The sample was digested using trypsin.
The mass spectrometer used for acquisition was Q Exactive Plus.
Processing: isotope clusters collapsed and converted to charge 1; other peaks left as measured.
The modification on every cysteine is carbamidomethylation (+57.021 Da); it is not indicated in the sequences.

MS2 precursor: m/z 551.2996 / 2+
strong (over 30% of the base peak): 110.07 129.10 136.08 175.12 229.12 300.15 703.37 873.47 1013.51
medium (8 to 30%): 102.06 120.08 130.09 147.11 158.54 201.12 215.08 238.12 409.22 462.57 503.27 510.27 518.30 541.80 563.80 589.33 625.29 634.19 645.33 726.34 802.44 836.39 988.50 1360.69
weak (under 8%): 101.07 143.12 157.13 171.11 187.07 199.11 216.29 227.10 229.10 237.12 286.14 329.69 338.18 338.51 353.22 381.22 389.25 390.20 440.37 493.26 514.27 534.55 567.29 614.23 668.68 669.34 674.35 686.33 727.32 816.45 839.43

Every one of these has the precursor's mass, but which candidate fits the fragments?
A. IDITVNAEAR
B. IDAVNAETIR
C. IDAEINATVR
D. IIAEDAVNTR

Option: B; peptide: IDAVNAETIR. Matched b and y ions: 4 for A, 10 for B, 6 for C and 2 for D.

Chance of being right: 99%
Peak identities:
* 175.12 = y1
* 389.25 = y3
* 518.30 = y4
* 589.33 = y5
* 703.37 = y6
* 802.44 = y7
* 873.47 = y8
* 988.50 = y9
* 229.12 = b2
* 300.15 = b3
* 381.22 = b4-H2O
* 567.29 = b6-NH3
* 201.12 = a2
* 286.14 = internal-DAV
* 102.06 = imm. E